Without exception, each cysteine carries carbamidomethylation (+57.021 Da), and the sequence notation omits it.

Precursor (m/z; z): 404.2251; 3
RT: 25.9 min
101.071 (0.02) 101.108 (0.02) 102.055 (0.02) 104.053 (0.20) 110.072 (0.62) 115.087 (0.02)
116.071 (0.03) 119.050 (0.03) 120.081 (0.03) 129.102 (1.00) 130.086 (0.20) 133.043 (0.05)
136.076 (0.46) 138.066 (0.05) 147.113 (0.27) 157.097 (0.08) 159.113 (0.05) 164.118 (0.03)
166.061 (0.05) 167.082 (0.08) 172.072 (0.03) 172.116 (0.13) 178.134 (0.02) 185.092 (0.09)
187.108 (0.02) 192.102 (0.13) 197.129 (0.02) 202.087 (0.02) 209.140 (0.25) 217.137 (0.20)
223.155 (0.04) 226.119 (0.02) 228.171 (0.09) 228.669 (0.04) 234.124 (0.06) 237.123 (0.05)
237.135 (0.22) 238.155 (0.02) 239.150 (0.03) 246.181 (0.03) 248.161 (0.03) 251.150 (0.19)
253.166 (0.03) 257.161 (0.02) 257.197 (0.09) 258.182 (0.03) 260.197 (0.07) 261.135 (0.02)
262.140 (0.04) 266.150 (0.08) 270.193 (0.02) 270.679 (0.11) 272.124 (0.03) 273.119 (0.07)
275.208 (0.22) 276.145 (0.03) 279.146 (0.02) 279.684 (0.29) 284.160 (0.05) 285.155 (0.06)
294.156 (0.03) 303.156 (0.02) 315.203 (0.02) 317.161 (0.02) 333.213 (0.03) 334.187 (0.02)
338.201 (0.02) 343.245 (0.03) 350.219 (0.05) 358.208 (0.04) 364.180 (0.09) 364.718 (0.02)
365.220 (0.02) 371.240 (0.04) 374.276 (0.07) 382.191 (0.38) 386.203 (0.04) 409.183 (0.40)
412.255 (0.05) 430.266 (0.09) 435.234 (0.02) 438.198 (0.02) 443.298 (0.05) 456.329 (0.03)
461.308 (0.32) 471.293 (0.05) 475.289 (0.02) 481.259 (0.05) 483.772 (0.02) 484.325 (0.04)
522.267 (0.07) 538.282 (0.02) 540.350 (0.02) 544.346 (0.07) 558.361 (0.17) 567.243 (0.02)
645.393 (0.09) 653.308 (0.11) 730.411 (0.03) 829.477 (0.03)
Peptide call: MLHVGDPSVKK
Probability correct: 99%
PTMs: none | Explained intensity: 59% | Backbone bonds with an ion: 9 of 10 | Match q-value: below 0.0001 | Neutral mass: 1209.653 Da | Residues whose order the peaks leave open: M1-L2
Fragment assignments: 129.102: y1-H2O | 110.072: imm(H) | 409.183: int(HVGD) | 382.191: b3 | 461.308: y4 | 279.684: y5++ | 147.113: y1 | 275.208: y2 | 104.053: imm(M) | 217.137: a2 | 130.086: y1-NH3 | 558.361: y5 | 270.679: y5-H2O++ | 653.308: b6 | 257.197: y2-H2O | 364.180: b3-H2O | 266.150: int(PSV-H2O) | 374.276: y3 | 481.259: b4 | 284.160: int(PSV) | 350.219: int(LHV) | 443.298: y4-H2O | 412.255: int(PSVK) | 730.411: y7 | 258.182: y2-NH3 | 829.477: y8 | 272.124: int(VGD) | 294.156: int(HVG) | 540.350: y5-H2O | 315.203: int(SVK) | 101.108: imm(K) | 538.282: b5 | 483.772: y9++

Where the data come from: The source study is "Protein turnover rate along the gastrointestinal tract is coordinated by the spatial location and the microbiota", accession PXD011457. Sample origin: Mus musculus. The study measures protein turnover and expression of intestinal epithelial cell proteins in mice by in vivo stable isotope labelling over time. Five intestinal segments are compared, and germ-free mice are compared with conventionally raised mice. Sample conditions: fraction: SAX fraction pH 11. Protease: trypsin. The spectra were recorded with HCD fragmentation.